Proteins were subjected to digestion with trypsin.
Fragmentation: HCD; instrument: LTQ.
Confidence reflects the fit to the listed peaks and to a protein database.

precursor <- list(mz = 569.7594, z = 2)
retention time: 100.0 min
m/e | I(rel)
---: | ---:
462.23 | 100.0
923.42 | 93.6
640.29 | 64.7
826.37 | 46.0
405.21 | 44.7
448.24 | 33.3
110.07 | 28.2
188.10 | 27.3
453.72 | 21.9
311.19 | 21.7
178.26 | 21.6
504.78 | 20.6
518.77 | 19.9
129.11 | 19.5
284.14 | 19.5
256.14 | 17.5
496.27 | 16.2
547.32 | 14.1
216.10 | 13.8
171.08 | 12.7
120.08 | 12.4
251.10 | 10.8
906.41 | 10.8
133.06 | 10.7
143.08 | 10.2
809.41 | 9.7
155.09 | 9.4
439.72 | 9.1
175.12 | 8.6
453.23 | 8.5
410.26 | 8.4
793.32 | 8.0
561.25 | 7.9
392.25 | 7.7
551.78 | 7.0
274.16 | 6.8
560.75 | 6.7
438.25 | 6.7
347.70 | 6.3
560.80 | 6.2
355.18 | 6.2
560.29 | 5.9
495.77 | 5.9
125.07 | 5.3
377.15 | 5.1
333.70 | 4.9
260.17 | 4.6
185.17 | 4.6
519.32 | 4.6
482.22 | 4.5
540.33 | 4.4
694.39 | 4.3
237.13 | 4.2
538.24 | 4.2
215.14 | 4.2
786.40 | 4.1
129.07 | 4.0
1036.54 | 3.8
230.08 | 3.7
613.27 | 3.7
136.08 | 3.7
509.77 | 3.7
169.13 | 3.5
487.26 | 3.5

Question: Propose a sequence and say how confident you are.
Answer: {"NTPWASFC(cam)R": "high, 98%"}

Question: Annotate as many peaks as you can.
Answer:
| m/z | ion |
|---|---|
| 120.08 | immonium F |
| 175.12 | y1 |
| 188.10 | a2 |
| 216.10 | b2 |
| 355.18 | internal PWA |
| 482.22 | y3 |
| 561.25 | prec-NH3++ |
| 640.29 | y5 |
| 826.37 | y6 |
| 923.42 | y7 |

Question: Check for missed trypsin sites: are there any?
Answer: None.